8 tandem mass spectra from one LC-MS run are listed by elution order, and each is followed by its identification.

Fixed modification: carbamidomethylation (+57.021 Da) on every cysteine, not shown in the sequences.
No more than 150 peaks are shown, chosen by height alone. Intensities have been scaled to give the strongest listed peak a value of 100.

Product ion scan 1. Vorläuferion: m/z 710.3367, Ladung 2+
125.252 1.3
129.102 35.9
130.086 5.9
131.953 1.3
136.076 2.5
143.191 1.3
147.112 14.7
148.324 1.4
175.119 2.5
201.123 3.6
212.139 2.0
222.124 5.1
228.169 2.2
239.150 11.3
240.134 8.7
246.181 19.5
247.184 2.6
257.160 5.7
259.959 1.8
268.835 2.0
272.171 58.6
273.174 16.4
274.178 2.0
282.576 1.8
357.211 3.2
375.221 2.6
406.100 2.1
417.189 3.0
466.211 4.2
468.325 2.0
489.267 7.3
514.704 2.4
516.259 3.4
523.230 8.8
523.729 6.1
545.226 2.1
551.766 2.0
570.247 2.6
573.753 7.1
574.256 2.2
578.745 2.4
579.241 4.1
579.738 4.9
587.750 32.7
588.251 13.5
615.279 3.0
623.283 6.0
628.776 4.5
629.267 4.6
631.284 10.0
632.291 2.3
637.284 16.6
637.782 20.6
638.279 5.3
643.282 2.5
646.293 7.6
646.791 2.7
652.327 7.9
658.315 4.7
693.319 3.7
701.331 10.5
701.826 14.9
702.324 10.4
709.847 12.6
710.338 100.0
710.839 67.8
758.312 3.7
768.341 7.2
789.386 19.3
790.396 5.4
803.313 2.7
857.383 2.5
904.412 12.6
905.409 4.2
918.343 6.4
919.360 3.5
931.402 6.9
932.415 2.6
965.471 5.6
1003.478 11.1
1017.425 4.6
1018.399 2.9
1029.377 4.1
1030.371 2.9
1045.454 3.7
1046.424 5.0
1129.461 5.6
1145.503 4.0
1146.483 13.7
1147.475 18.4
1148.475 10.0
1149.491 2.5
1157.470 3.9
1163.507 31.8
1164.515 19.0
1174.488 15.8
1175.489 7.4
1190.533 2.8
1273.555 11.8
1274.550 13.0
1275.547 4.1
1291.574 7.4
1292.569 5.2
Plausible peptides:
- KQCVDHYNEVK: 99%
Error: -1.7 ppm | Matched intensity: 75% | Observed mass: 1418.659 Da
Fragment matches:
  129.102 y1-H2O
  130.086 y1-NH3
  136.076 imm Y
  147.112 y1
  228.169 y2-H2O
  239.150 b2-H2O
  240.134 b2-NH3
  246.181 y2
  247.184 y2 M+1
  257.160 b2
  357.211 y3-H2O
  375.221 y3
  417.189 b3
  466.211 b7++
  489.267 y4
  516.259 b4
  523.230 b8++
  523.729 b8++ M+1
  573.753 y9-NH3++
  574.256 y9-NH3++ M+1
  578.745 b9-H2O++
  579.241 b9-NH3++
  579.738 b9-NH3++ M+1
  587.750 b9++
  588.251 b9++ M+1
  628.776 b10-NH3++
  631.284 b5
  632.291 b5 M+1
  637.284 b10++
  637.782 y10-NH3++
  638.279 y10-NH3++ M+1
  646.293 y10++
  646.791 y10++ M+1
  652.327 y5
  701.331 precursor-H2O++
  701.826 precursor-NH3++
  702.324 precursor-NH3++ M+1
  710.338 precursor++
  710.839 precursor++ M+1
  768.341 b6
  789.386 y6
  790.396 y6 M+1
  904.412 y7
  905.409 y7 M+1
  931.402 b7
  1003.478 y8
  1045.454 b8
  1145.503 y9-H2O
  1146.483 y9-NH3
  1157.470 b9-NH3
  1163.507 y9
  1164.515 y9 M+1
  1174.488 b9
  1175.489 b9 M+1
  1273.555 b10
  1274.550 y10-NH3
  1275.547 y10-NH3 M+1
  1291.574 y10
  1292.569 y10 M+1

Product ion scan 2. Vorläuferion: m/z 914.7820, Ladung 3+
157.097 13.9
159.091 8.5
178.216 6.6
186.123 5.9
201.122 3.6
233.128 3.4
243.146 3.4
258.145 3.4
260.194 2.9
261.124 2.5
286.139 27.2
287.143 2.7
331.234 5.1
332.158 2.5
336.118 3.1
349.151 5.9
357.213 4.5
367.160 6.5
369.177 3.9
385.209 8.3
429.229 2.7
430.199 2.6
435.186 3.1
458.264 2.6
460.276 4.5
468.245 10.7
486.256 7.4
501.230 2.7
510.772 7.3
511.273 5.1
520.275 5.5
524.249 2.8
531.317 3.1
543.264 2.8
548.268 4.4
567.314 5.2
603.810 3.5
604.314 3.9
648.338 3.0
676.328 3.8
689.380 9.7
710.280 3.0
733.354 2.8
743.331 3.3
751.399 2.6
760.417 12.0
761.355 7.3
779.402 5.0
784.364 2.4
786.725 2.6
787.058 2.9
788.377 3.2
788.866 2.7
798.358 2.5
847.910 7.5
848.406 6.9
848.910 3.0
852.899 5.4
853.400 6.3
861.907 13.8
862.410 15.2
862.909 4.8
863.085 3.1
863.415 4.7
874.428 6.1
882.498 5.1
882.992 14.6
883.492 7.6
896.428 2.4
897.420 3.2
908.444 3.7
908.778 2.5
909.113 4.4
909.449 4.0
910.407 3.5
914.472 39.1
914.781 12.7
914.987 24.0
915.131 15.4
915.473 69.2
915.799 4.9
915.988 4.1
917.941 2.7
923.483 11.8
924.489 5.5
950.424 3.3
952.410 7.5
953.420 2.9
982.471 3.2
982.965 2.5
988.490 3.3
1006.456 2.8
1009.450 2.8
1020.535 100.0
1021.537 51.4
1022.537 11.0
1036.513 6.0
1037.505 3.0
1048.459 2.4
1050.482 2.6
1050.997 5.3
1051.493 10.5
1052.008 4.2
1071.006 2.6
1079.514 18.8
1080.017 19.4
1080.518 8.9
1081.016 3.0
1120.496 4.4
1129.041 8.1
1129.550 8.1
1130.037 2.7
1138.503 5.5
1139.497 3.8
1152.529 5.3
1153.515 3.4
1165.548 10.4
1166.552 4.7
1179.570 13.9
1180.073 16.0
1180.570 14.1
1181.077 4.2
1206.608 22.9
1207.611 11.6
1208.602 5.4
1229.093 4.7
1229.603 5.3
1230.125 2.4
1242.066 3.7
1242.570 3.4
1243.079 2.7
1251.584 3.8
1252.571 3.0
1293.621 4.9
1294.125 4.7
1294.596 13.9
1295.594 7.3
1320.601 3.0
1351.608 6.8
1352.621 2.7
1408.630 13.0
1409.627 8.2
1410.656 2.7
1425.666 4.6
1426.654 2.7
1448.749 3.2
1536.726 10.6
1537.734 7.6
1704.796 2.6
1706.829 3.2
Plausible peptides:
- GVEVTVGHEQEEGGKWPYAGTAEAIK: 99%
Error: -2.0 ppm | Matched intensity: 64% | Observed mass: 2741.324 Da
Fragment matches:
  157.097 b2
  159.091 imm W
  186.123 int. GK
  201.122 int. VT
  233.128 int. PY-CO
  243.146 int. GGK
  258.145 a3
  260.194 y2
  261.124 int. PY
  286.139 b3
  287.143 b3 M+1
  331.234 y3
  332.158 int. PYA
  357.213 a4
  385.209 b4
  460.276 y4
  468.245 b5-H2O
  486.256 b5
  510.772 y10++
  511.273 y10++ M+1
  531.317 y5
  567.314 b6-H2O
  603.810 y11++
  604.314 y11++ M+1
  689.380 y7
  760.417 y8
  779.402 b8
  852.899 b16-H2O++
  853.400 b16-NH3++
  861.907 b16++
  862.410 b16++ M+1
  862.909 b16++ M+2
  863.415 b16++ M+3
  908.444 b9
  909.449 b9 M+1
  914.781 precursor+++
  917.941 y17++
  923.483 y9
  924.489 y9 M+1
  982.471 y18++
  982.965 y18++ M+1
  1020.535 y10
  1021.537 y10 M+1
  1022.537 y10 M+2
  1036.513 b10
  1050.997 y19++
  1051.493 y19++ M+1
  1071.006 y20-NH3++
  1079.514 y20++
  1080.017 y20++ M+1
  1080.518 y20++ M+2
  1081.016 y20++ M+3
  1129.041 y21++
  1129.550 y21++ M+1
  1165.548 b11
  1166.552 b11 M+1
  1179.570 y22++
  1180.073 y22++ M+1
  1180.570 y22++ M+2
  1181.077 y22++ M+3
  1206.608 y11
  1207.611 y11 M+1
  1229.093 y23++
  1229.603 y23++ M+1
  1242.066 b24++
  1242.570 b24++ M+1
  1243.079 b24++ M+2
  1293.621 y24++
  1294.125 y24++ M+1
  1294.596 b12
  1295.594 b12 M+1
  1351.608 b13
  1352.621 b13 M+1
  1408.630 b14
  1409.627 b14 M+1
  1448.749 y14
  1536.726 b15
  1537.734 b15 M+1
  1704.796 b16-H2O
  1706.829 y16

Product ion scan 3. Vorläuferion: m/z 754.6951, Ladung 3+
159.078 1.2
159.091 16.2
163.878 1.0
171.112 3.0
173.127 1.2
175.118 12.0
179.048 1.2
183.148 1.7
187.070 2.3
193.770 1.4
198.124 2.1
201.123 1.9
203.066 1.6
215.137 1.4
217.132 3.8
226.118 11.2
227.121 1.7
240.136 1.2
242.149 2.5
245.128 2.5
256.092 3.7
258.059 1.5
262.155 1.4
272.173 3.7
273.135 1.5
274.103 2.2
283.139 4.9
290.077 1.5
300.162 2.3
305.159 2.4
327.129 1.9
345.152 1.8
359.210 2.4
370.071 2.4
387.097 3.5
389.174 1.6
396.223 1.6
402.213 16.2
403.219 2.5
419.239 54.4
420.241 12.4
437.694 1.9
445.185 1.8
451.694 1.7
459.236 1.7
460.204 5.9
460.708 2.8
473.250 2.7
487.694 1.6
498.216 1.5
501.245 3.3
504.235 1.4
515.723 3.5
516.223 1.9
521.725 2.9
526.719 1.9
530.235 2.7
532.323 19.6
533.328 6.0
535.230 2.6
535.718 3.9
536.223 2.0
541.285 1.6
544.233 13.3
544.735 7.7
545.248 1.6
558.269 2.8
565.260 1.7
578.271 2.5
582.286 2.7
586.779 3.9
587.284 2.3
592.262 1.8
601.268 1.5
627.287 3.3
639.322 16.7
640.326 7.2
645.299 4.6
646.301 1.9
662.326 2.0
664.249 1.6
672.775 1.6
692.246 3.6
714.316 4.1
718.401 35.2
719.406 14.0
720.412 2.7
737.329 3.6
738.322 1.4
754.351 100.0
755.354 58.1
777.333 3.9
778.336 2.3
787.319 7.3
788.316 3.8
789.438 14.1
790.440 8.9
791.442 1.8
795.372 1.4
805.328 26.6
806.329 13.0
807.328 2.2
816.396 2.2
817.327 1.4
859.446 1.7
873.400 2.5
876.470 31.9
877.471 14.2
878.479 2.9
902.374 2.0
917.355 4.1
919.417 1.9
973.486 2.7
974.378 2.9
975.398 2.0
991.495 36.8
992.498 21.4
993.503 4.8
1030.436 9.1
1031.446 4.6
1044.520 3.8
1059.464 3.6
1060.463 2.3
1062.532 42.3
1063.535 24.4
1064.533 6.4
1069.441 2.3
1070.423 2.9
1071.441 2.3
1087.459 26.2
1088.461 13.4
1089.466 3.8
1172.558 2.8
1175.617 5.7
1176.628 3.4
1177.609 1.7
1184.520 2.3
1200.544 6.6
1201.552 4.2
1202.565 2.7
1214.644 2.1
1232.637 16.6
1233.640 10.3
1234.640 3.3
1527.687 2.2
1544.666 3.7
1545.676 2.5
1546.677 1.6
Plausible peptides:
- ISYHGSCPQGLADSAWIPFR: 99%
Error: -2.3 ppm | Matched intensity: 70% | Observed mass: 2261.063 Da
Fragment matches:
  159.091 imm W
  171.112 int. GL
  173.127 a2
  175.118 y1
  187.070 int. AD
  198.124 int. PQ-CO
  201.123 b2
  203.066 int. DS
  217.132 int. PF-CO
  226.118 int. PQ
  227.121 int. PQ M+1
  242.149 int. GLA
  245.128 int. PF
  256.092 int. ADS-H2O
  274.103 int. ADS
  283.139 int. PQG
  305.159 y2-NH3
  345.152 int. SAW
  396.223 int. PQGL
  402.213 y3-NH3
  403.219 y3-NH3 M+1
  419.239 y3
  420.241 y3 M+1
  445.185 int. SYHG
  451.694 b8++
  473.250 a4
  501.245 b4
  515.723 b9++
  516.223 b9++ M+1
  532.323 y4
  533.328 y4 M+1
  535.230 b10-H2O++
  535.718 b10-NH3++
  536.223 b10-NH3++ M+1
  544.233 b10++
  544.735 b10++ M+1
  558.269 b5
  582.286 int. PQGLAD
  592.262 b11-NH3++
  627.287 b6-H2O
  645.299 b6
  646.301 b6 M+1
  718.401 y5
  719.406 y5 M+1
  720.412 y5 M+2
  737.329 b14++
  777.333 a7
  778.336 a7 M+1
  787.319 b7-H2O
  788.316 b7-H2O M+1
  789.438 y6
  790.440 y6 M+1
  791.442 y6 M+2
  805.328 b7
  806.329 b7 M+1
  807.328 b7 M+2
  859.446 y7-NH3
  876.470 y7
  877.471 y7 M+1
  878.479 y7 M+2
  902.374 b8
  973.486 y8-H2O
  991.495 y8
  992.498 y8 M+1
  993.503 y8 M+2
  1030.436 b9
  1031.446 b9 M+1
  1044.520 y9-H2O
  1059.464 a10
  1060.463 a10 M+1
  1062.532 y9
  1063.535 y9 M+1
  1064.533 y9 M+2
  1069.441 b10-H2O
  1070.423 b10-NH3
  1087.459 b10
  1088.461 b10 M+1
  1089.466 b10 M+2
  1175.617 y10
  1176.628 y10 M+1
  1200.544 b11
  1201.552 b11 M+1
  1202.565 b11 M+2
  1232.637 y11
  1233.640 y11 M+1
  1234.640 y11 M+2
  1544.666 b15
  1545.676 b15 M+1
  1546.677 b15 M+2

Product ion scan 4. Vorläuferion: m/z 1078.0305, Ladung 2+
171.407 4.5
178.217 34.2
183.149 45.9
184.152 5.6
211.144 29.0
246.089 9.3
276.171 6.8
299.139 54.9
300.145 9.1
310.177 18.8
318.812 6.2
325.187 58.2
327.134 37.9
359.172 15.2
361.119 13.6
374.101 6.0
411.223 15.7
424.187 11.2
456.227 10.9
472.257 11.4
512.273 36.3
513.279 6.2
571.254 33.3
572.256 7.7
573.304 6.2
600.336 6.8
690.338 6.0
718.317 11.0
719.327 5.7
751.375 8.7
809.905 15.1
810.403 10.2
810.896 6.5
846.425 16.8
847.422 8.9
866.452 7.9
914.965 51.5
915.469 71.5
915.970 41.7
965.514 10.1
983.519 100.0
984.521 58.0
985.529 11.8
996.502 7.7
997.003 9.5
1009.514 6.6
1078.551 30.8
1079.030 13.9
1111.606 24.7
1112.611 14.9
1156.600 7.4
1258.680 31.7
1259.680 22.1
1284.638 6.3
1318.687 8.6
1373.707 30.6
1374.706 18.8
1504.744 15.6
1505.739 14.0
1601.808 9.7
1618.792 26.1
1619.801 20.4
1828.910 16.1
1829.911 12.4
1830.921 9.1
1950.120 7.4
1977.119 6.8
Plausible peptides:
- YYPINMDFKPNFITTYK: 99%
Error: -1.5 ppm | Matched intensity: 83% | Observed mass: 2154.046 Da
Fragment matches:
  183.149 int. PI-CO
  184.152 int. PI-CO M+1
  211.144 int. PI
  246.089 int. NM
  276.171 int. FK
  299.139 a2
  300.145 a2 M+1
  310.177 y2
  325.187 int. PIN
  327.134 b2
  359.172 int. INM
  361.119 int. NMD
  411.223 y3
  424.187 b3
  456.227 int. PINM
  472.257 int. PNFI
  512.273 y4
  513.279 y4 M+1
  571.254 int. PINMD
  572.256 int. PINMD M+1
  573.304 int. PNFIT
  809.905 y13++
  810.403 y13++ M+1
  866.452 y14++
  914.965 y15++
  915.469 y15++ M+1
  915.970 y15++ M+2
  965.514 y8-H2O
  983.519 y8
  984.521 y8 M+1
  985.529 y8 M+2
  996.502 y16++
  997.003 y16++ M+1
  1111.606 y9
  1112.611 y9 M+1
  1258.680 y10
  1259.680 y10 M+1
  1373.707 y11
  1374.706 y11 M+1
  1504.744 y12
  1505.739 y12 M+1
  1618.792 y13
  1619.801 y13 M+1
  1828.910 y15
  1829.911 y15 M+1
  1830.921 y15 M+2

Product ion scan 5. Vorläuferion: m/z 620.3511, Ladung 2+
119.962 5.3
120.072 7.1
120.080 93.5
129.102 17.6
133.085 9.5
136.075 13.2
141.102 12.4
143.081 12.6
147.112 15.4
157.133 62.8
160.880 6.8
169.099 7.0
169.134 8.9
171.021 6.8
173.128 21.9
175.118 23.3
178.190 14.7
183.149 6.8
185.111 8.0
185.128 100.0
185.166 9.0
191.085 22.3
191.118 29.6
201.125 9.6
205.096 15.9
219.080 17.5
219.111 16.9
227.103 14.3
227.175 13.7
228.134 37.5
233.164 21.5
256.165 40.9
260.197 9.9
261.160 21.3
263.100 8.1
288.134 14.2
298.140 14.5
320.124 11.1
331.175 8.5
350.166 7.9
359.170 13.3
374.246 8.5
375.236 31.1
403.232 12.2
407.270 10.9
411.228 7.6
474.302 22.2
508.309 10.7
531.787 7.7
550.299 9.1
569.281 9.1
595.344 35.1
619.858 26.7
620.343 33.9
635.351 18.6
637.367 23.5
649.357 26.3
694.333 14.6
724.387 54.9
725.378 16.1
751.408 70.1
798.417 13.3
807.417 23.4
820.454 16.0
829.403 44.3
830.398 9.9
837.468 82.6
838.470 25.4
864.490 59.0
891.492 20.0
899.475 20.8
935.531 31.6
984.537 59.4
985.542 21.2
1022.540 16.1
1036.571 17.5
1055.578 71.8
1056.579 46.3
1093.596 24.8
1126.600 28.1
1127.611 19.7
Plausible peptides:
- LAAFLESTFLK: 99%
Error: -2.8 ppm | Matched intensity: 51% | Observed mass: 1238.688 Da
Fragment matches:
  120.080 imm F
  129.102 y1-H2O
  143.081 int. AA
  147.112 y1
  157.133 a2
  185.128 b2
  191.118 int. AF-CO
  219.111 int. AF
  233.164 int. FL-CO
  256.165 b3
  260.197 y2
  261.160 int. FL
  375.236 a4
  403.232 b4
  508.309 y4
  595.344 y5
  724.387 y6
  837.468 y7
  838.470 y7 M+1
  984.537 y8
  985.542 y8 M+1
  1055.578 y9
  1056.579 y9 M+1
  1093.596 b10
  1126.600 y10
  1127.611 y10 M+1

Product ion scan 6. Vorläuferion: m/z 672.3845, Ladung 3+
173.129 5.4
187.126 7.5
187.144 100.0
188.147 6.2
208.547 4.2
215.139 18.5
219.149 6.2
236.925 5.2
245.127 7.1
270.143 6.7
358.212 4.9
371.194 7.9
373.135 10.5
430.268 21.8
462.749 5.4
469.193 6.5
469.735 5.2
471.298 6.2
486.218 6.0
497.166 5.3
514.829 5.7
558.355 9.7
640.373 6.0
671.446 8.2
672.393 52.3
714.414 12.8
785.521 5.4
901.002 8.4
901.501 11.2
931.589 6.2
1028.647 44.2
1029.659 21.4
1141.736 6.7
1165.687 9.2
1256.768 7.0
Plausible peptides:
- TISSIQEDLPFLLKPSVK: 90%
Error: -1.7 ppm | Matched intensity: 67% | Observed mass: 2014.132 Da
Fragment matches:
  187.144 a2
  188.147 a2 M+1
  215.139 b2
  245.127 int. PF
  358.212 int. LPF
  371.194 b4-H2O
  373.135 int. QED
  430.268 y4
  471.298 int. LPFL
  486.218 int. IQED
  514.829 y9++
  558.355 y5
  901.002 y16++
  901.501 y16++ M+1
  931.589 y8
  1028.647 y9
  1029.659 y9 M+1
  1141.736 y10
  1256.768 y11

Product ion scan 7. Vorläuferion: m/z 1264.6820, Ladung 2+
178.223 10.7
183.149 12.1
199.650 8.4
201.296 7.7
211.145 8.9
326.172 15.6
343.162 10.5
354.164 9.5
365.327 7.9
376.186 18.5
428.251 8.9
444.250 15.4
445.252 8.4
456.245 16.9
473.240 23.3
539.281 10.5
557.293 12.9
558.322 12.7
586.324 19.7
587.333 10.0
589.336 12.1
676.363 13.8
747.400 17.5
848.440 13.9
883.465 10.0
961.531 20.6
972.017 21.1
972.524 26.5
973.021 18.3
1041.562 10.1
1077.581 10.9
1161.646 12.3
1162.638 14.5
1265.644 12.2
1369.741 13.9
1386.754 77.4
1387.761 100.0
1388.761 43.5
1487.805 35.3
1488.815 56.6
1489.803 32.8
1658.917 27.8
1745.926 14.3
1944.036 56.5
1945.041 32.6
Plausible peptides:
- FLDPLPTSGITPGATVLTASGQTVGK: 90%
Error: -1.6 ppm | Matched intensity: 67% | Observed mass: 2527.349 Da
Fragment matches:
  183.149 int. PL-CO
  211.145 int. PL
  326.172 int. LDP
  343.162 int. PTSG
  376.186 b3
  456.245 int. PTSGI
  473.240 b4
  557.293 int. PTSGIT
  586.324 b5
  587.333 b5 M+1
  589.336 y6
  676.363 y7
  747.400 y8
  848.440 y9
  961.531 y10
  972.017 y21++
  972.524 y21++ M+1
  973.021 y21++ M+2
  1041.562 b10
  1161.646 y12
  1369.741 y15-NH3
  1386.754 y15
  1387.761 y15 M+1
  1388.761 y15 M+2
  1487.805 y16
  1488.815 y16 M+1

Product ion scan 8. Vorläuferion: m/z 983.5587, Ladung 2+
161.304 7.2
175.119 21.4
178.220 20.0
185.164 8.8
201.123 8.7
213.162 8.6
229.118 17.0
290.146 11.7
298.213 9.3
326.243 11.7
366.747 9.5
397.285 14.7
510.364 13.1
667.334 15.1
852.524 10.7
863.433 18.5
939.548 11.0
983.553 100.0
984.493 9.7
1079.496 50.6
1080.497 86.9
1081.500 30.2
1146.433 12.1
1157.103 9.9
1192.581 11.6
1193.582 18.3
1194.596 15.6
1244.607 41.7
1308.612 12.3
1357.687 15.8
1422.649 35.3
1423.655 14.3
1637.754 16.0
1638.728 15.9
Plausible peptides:
- VILALVLPFHPYVENGGK: 90%
Error: -3.0 ppm | Matched intensity: 20% | Observed mass: 1965.103 Da
Fragment matches:
  185.164 a2
  213.162 b2
  298.213 int. ILA
  326.243 b3
  397.285 b4
  510.364 b5
  863.433 y8
  1244.607 y11
  1357.687 y12

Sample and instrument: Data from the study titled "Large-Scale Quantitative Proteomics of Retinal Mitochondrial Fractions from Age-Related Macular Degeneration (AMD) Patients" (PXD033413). Taxonomy: Homo sapiens. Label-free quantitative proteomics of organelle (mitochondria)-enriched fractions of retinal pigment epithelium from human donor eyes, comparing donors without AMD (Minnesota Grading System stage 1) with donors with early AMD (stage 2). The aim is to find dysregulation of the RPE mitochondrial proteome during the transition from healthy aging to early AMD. Digestion: trypsin. For these measurements the instrument was Orbitrap Fusion Lumos.